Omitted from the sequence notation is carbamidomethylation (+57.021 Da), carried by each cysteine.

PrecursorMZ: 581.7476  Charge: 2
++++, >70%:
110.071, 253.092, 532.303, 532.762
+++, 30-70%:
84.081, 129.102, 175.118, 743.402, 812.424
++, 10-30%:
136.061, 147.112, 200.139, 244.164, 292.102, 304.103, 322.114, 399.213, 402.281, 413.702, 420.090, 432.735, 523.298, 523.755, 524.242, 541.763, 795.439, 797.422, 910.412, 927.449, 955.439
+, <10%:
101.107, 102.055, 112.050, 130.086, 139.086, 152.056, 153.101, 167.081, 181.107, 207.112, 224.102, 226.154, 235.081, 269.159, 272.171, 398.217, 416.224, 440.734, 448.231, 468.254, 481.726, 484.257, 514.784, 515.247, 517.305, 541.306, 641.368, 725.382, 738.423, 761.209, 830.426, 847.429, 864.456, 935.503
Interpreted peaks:
mz,ion
175.12,y1
402.28,y3
517.31,y4
743.40,y6
253.09,b2
420.09,b3
761.21,b6
812.42,y7-H3PO4
927.45,y8-H3PO4
235.08,b2-H2O
322.11,b3-H3PO4
532.76,parent-H3PO4²⁺
84.08,imm. K-NH3
101.11,imm. K
102.06,imm. E
110.07,imm. H
Possible peptides:
1) HDS[+79.9663]PEDVKR (secure, 99%)
Mods: phosphorylation on S3 | Elemental formula: C44H72N15O20P | Calculated mass: 1161.4816 Da | Precursor mass error: -0.8 ppm | Bond coverage: 5 of 8 | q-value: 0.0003

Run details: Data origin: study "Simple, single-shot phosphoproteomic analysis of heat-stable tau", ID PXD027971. The study covers Macaca mulatta and Rattus norvegicus. Conditions of this sample: material: dorsolateral prefrontal cortex; time: 7 years of age; age group: young; extract: heat-stable fraction, TiO2 phosphopeptide enrichment. The digestion used trypsin. Recorded on Q Exactive.